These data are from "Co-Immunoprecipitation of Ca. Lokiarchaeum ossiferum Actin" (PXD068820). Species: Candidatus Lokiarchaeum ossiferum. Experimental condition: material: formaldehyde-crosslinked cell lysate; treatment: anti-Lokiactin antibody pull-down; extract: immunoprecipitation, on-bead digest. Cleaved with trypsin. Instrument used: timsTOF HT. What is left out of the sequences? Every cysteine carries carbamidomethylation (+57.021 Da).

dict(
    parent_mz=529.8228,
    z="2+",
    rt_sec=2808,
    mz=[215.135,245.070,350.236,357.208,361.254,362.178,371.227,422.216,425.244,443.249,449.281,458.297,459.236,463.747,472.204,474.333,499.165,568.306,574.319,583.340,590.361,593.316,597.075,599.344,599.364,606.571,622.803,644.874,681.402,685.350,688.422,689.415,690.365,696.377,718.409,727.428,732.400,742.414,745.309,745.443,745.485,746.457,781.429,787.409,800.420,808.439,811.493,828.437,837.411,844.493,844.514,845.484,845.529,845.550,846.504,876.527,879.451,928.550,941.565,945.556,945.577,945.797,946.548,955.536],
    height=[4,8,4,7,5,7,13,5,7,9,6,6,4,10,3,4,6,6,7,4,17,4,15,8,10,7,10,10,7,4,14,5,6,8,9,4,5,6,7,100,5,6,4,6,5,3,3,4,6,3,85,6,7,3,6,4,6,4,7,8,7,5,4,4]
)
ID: LTVGVDILTK - 99%
Modifications: none; Chemical formula: C48H87N11O15; Theoretical neutral mass: 1057.6383 Da; Mass error: -6.9 ppm; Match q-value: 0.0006; Organism: Candidatus Lokiarchaeum; Neutral mass: 1057.631 Da; Residues the ladder does not order: V5-D6, T9-K10
Peak identities: 745.44 y7, 844.51 y8, 688.42 y6, 371.23 b4, 443.25 internal DILT, 945.56 y9, 474.33 y4, 215.14 b2, 727.43 y7-H2O, 811.49 b8